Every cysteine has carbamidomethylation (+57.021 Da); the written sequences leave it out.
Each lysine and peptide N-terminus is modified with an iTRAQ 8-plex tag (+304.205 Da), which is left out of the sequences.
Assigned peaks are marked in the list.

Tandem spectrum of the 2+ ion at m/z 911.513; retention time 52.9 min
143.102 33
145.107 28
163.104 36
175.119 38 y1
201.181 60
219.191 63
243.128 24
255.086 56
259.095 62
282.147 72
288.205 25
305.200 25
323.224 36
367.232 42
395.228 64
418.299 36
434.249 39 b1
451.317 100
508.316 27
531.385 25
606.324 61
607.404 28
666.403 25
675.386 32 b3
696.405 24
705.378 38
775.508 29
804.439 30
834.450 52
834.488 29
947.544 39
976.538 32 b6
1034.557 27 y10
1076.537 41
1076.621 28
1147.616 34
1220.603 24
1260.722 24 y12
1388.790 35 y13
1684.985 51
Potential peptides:
- EQLLGMSLGLISTR - 90%
Formula: C72[13C]7H140N21[15N]O24S | Theoretical neutral mass: 1821.0337 Da | Bonds covered: 6 of 13 | Source protein: Bacterial surface antigen (D15) domain-containing protein (Ahy_B10g102509, A0A444X284) | Protein positions: 245-258 | Precursor neutral mass: 1821.011 Da | Residues whose order the peaks leave open: G5-M6, S7-T13

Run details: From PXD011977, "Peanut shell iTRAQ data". Sample from Arachis hypogaea. Recorded for this sample: run type: fraction series; material: shell; extract: high-pH reversed-phase peptide fraction; itraq channels: mixed treatment conditions. The protease here was trypsin. Instrument = TripleTOF 5600.